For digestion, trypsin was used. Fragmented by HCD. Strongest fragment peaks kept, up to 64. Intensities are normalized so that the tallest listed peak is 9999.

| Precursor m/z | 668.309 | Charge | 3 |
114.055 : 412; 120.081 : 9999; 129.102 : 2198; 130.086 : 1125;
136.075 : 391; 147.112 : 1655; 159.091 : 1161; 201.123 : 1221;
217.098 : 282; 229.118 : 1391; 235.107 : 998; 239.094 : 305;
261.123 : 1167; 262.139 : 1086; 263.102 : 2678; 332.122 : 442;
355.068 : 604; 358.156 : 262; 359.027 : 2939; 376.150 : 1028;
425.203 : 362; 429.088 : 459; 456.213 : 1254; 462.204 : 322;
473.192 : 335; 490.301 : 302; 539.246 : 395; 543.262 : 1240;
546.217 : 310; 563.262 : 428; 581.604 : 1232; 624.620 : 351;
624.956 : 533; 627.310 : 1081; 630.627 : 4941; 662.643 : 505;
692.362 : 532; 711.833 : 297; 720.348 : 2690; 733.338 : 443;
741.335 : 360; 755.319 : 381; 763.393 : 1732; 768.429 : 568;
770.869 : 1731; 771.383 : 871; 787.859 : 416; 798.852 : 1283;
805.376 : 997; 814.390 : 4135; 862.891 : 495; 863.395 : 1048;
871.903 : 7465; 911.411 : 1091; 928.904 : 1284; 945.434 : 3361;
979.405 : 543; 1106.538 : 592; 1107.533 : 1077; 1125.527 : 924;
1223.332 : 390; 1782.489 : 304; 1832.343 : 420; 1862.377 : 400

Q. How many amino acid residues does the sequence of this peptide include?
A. 16 residues long.

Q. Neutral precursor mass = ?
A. (m/z − 1.00728) × 3 = 2001.905 Da.

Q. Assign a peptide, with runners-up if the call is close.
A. (ac)-AFDSTWKVDRSENYDK (confidence 0.99)

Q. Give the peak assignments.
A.
- y1, 147.11
- y2, 262.14
- y3, 425.20
- y4, 539.25
- y6, 755.32
- y7, 911.41
- y7^2, 456.21
- y9, 1125.53
- y9^2, 563.26
- y10^2, 627.31
- y11^2, 720.35
- y12^2, 770.87
- y13^2, 814.39
- y13^3, 543.26
- y14^2, 871.90
- y14^3, 581.60
- y15^2, 945.43
- y15^3, 630.63
- b1, 114.06
- b2, 261.12
- b3, 376.15
- b15^2, 928.90
- y1-18, 129.10
- y1-17, 130.09
- y11-17^2, 711.83
- y13-18^2, 805.38
- y14-17^2, 863.40
- b5-18, 546.22
- internal FD-28, 235.11
- internal FD, 263.10
- imm(F), 120.08
- imm(Y), 136.08
- imm(W), 159.09